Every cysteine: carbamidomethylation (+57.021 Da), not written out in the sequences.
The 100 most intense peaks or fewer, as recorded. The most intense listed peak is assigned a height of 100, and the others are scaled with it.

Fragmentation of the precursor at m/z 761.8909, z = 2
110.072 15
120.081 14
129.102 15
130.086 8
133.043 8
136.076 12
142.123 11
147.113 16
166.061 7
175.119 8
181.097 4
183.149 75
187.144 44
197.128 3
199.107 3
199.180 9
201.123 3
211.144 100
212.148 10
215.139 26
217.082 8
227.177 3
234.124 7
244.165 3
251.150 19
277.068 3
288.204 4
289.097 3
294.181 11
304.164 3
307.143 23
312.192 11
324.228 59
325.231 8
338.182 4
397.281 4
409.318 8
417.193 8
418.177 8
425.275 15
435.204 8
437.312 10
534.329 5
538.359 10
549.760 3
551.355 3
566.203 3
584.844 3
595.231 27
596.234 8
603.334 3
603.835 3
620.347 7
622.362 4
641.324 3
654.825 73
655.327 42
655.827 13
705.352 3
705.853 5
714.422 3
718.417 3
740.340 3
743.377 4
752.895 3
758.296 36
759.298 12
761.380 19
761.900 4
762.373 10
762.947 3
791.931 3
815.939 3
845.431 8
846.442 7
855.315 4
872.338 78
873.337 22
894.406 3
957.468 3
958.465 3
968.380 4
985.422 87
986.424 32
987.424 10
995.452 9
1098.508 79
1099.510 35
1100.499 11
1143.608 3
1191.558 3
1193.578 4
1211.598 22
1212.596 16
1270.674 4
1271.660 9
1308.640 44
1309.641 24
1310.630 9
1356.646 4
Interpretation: ITPLLLNYCQCK 0.99
Modifications: only the fixed ones; Chemical formula: C67H111N17O19S2; Precursor mass error: -0.7 ppm; Matched intensity: 81%; Backbone bonds with an ion: 11 of 11
Ions assigned: 211.144 [int PL]; 985.422 [y7]; 1098.508 [y8]; 872.338 [y6]; 183.149 [int PL-CO]; 654.825 [y10++]; 324.228 [int PLL]; 1308.640 [y10]; 187.144 [a2]; 655.327 [y10++ M+1]; 758.296 [y5]; 1099.510 [y8 M+1]; 986.424 [y7 M+1]; 595.231 [y4]; 215.139 [b2]; 1309.641 [y10 M+1]; 307.143 [y2]; 873.337 [y6 M+1]; 1211.598 [y9]; 147.113 [y1]; 1212.596 [y9 M+1]; 129.102 [y1-H2O]; 425.275 [b4]; 655.827 [y10++ M+2]; 759.298 [y5 M+1]; 136.076 [immonium Y]; 294.181 [b3-H2O]; 312.192 [b3]; 987.424 [y7 M+2]; 538.359 [b5]; 212.148 [int PL M+1]; 437.312 [int PLLL]; 199.180 [int LL-CO]; 435.204 [y3]; 325.231 [int PLL M+1]; 596.234 [y4 M+1]; 417.193 [y3-H2O]; 133.043 [immonium C(cam)]; 130.086 [y1-NH3]; 418.177 [y3-NH3]; 705.853 [y11++ M+1]; 855.315 [y6-NH3]; 181.097 [int TP-H2O]; 397.281 [a4]; 289.097 [int CQ]; 705.352 [y11++]; 199.107 [int TP]; 227.177 [int LL]; 551.355 [int PLLLN]; 566.203 [int NYCQ]; 714.422 [int PLLLNY]; 197.128 [b2-H2O]; 549.760 [y8++]

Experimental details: The sample is from Homo sapiens. Conditions of this sample: run type: fraction series; strain: Hep3B; material: cells; health: hepatocellular carcinoma; method: Q Exactive, data-dependent LC-MS/MS; fraction: fraction 19. The peptide ions were fragmented by HCD.